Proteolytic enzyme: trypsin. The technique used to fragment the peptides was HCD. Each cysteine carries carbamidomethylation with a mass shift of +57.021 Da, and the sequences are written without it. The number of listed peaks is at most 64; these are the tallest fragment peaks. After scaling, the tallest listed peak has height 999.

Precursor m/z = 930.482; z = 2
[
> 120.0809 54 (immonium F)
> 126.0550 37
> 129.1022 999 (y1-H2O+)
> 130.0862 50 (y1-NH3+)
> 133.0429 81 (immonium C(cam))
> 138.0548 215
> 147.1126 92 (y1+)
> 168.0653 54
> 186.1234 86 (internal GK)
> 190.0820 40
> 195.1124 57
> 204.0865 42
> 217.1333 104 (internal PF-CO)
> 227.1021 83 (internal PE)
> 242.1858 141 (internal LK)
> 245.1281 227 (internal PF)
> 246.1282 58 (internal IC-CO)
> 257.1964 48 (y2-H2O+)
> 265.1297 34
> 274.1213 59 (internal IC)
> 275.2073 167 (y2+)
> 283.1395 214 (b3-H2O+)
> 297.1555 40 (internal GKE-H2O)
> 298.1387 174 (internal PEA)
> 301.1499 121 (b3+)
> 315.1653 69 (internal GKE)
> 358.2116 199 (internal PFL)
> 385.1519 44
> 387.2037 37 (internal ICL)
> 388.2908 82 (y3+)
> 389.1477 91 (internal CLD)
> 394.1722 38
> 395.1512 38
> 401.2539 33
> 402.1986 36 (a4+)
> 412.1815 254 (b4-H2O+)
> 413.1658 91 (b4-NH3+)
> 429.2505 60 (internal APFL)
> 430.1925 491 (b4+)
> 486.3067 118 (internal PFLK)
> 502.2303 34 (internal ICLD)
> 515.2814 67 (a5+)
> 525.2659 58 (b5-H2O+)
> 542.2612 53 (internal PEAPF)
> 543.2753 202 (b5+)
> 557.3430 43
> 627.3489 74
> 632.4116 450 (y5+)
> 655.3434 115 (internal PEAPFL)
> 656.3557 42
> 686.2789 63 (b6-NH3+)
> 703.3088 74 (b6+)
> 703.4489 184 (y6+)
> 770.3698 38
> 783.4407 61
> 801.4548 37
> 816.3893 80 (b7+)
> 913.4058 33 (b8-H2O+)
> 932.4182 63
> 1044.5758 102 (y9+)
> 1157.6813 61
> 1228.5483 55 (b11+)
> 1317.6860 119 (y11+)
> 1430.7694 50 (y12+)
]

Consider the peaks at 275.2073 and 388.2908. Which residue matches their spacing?
The spacing of 113.0835 matches leucine or isoleucine (L/I), whose residue mass is 113.0841.

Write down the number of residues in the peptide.
16 residues long.

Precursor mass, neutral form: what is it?
It comes to 1858.949 Da, via (m/z − 1.00728) × 2.

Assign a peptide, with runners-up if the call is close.
N(deam)GKEICLDPEAPFLKK (confidence 99%)